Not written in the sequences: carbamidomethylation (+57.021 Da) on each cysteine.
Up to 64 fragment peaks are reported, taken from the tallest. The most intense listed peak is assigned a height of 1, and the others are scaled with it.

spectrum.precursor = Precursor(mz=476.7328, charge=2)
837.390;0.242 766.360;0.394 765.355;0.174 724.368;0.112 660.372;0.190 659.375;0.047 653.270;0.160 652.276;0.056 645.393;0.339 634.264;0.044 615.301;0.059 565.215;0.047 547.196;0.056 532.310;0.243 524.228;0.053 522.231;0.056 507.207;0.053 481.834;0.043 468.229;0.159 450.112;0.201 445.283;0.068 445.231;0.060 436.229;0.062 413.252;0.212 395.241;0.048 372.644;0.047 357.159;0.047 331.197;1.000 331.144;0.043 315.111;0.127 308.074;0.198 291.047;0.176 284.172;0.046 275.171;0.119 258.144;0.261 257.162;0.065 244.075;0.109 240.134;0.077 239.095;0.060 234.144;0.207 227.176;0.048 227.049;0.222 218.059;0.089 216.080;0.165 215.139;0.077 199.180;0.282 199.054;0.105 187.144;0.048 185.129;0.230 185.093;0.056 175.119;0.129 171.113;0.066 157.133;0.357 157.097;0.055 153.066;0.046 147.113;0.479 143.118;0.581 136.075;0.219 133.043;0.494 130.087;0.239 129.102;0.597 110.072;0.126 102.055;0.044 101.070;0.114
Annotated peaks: 147.113: y1 +K | 275.171: y2 +Q | 532.310: y5 +SGI | 645.393: y6 +L | 308.074: b2 +CM[Oxidation] | 565.215: b5 +LSG | 129.102: y1-18 | 130.087: y1-17 | 257.162: y2-18 | 258.144: y2-17 | 244.075: b2-64 | 357.159: b3-64 | 547.196: b5-18 | 133.043: a1 | 101.070: immonium Q
Candidates, best first:
1) CM[Oxidation]LSGIQK - 0.99
PTMs: oxidation on M2
Formula: C38H69N11O13S2
Calculated mass: 951.4518 Da
Share of listed intensity explained: 32%
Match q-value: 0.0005
From protein: Axoneme-associated protein mst101(2) (mst101(2), A1Z9G6)
Position in protein: 226-233
Residues whose order the peaks leave open: C1-M2, S4-G5

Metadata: Sampled organism(s): Drosophila melanogaster. Sample details: strain: w1118; material: sperm from seminal vesicles; time: 7 days old; medium: cornmeal medium. The sample was digested using trypsin. Spectrometer: Q Exactive.